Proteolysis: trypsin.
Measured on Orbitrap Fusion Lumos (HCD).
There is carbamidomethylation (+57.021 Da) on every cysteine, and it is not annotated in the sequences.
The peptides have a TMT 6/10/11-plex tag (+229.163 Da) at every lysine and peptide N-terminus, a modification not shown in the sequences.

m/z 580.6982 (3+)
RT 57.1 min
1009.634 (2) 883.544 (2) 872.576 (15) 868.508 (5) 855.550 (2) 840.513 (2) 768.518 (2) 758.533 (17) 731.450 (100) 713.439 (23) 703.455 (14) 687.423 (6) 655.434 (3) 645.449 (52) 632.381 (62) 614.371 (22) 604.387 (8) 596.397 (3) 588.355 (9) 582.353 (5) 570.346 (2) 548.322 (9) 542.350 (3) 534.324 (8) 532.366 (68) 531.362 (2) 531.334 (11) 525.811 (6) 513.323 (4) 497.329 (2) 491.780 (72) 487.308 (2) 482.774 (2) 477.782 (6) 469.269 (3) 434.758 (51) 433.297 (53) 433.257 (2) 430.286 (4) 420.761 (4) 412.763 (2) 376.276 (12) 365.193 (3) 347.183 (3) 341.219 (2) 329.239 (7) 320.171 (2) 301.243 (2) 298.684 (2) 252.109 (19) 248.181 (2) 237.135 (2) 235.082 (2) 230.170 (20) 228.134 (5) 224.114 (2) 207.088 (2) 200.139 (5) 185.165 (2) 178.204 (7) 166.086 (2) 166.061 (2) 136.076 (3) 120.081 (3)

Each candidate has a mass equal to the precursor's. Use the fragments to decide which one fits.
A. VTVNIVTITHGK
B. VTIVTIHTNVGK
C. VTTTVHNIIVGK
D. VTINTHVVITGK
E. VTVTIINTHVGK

Candidate C: VTTTVHNIIVGK. Matched b and y ion counts: 6 for A, 5 for B, 16 for C, 5 for D and 5 for E.

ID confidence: 0.99
Marked peaks:
731.450: b5
491.780: b7++
532.366: y3
632.381: b4
433.297: y2
645.449: y4
434.758: b6++
713.439: b5-H2O
614.371: b4-H2O
230.170: intact tag
252.109: int(HN)
758.533: y5
872.576: y6
703.455: a5
376.276: y1
531.334: b3
548.322: b8++
604.387: a4
329.239: b1
200.139: int(NI-CO)
868.508: b6
228.134: int(NI)
513.323: b3-H2O
430.286: b2
365.193: int(HNI)
301.243: a1
482.774: b7-H2O++
341.219: int(NII)
855.550: y6-NH3
1009.634: y7
224.114: int(HN-CO)
840.513: a6
237.135: int(VH)